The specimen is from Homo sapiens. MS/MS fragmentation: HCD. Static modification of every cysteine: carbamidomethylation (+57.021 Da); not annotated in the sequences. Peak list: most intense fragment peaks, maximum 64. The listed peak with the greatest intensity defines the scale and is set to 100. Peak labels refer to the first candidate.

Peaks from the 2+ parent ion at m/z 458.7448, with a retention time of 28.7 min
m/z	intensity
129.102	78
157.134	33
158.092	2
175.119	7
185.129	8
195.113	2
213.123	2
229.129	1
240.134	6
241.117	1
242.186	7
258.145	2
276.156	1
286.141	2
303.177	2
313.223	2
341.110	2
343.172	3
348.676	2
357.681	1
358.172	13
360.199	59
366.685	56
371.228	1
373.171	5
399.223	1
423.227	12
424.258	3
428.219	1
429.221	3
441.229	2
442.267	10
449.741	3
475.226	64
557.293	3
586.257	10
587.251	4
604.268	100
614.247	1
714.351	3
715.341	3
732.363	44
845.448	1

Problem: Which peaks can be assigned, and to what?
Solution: y1 175.119, y3 303.177, y4 360.199, y5 475.226, y6 604.268, y7 732.363, y7^2+ 366.685, y8 845.448, y8^2+ 423.227, b2 185.129, b3 313.223, b4 442.267, b5 557.293, y1-17 158.092, y2-17 229.129, y4-17 343.172, y6-18 586.257, y7-18 714.351, y7-17 715.341, y7-18^2+ 357.681, y7-17^2+ 358.172, b4-18 424.258, b4-17^2+ 213.123, a2 157.134, precursor-18^2+ 449.741, int(KE-18) 240.134, int(LK) 242.186, int(KE) 258.145, int(LKE) 371.228, int(KEN[+0.9840]) 373.171

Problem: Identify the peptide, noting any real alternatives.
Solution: {"ALKEN[+0.9840]GGAR": 0.99}

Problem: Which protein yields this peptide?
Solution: Apolipoprotein A-I (APOA1, P02647), residues 204 to 212.

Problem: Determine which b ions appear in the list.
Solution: b2, b3, b4 and b5.